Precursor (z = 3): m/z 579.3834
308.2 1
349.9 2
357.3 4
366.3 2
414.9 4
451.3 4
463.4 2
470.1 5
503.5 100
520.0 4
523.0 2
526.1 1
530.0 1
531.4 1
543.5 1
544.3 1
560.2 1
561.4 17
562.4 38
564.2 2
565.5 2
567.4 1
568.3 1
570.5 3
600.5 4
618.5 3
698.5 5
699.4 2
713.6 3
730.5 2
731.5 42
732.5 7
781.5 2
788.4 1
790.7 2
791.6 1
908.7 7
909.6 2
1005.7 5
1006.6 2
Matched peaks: 698.5 (y6), 349.9 (y6(2+)), 908.7 (y8 +PL), 1005.7 (y9 +P), 503.5 (y9(2+)), 618.5 (b3 +(tmtpro)-LLS), 731.5 (b4 +L), 463.4 (b6(2+) +PP), 520.0 (b7(2+) +L), 600.5 (b3-H2O), 713.6 (b4-H2O), 699.4 (y6 M+1), 732.5 (b4 M+1), 909.6 (y8 M+1), 1006.6 (y9 M+1)
Assignment: (tmtpro)-LLSLPPLPVITLR
P(correct): 90%
PTMs: a TMTpro tag on the N-terminus
Calculated monoisotopic mass: 1735.1296 Da
Error: -0.7 ppm
Backbone bonds with an ion: 5 of 12
Measured neutral mass: 1735.128 Da
Residues whose order the peaks leave open: L1-S3, P8-R13

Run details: The sample under study is from Homo sapiens. The sample: strain: HEK293T; material: cultured cells; extract: AHA-labelled newly synthesized proteins, streptavidin enrichment. Digestion was done with trypsin. For these measurements the instrument was Orbitrap Fusion Lumos and fragmentation was done by CID. The fragment scans are low resolution (about ±0.5 m/z).